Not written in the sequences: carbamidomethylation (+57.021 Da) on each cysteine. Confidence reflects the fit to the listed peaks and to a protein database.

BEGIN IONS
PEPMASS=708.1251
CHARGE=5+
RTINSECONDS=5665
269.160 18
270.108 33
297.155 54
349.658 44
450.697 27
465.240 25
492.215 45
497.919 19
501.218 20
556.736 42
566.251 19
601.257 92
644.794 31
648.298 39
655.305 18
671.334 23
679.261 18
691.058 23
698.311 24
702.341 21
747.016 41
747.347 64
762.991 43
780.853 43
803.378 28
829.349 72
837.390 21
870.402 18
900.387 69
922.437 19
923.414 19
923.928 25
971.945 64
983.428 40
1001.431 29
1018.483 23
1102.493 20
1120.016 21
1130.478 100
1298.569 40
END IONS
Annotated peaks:
b10 1130.478
b5 601.257
b7 829.349
b8 900.387
y20++ 971.945
APAG internal 297.155
b9-H2O++ 492.215
b6++ 349.658
y16++ 780.853
b10-H2O++ 556.736
b12 1298.569
b9-H2O 983.428
PGD internal 270.108
y13++ 644.794
b9 1001.431
b8++ 450.697
b6 698.311
y7 671.334
y24++ 1120.016
y17++ 837.390
b9++ 501.218
y19++ 923.414
Match: DRAEEPMATEPAPAGAPGDLGSQPPAAKDPSPSVQG plus a calcium ion in place of two protons (+37.947 Da), site not determined (40%)
Precursor neutral mass: 3535.589 Da

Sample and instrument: Species listed for the study: Homo sapiens and Mus musculus. The peptides come from proteins digested with trypsin. Acquired on Q Exactive.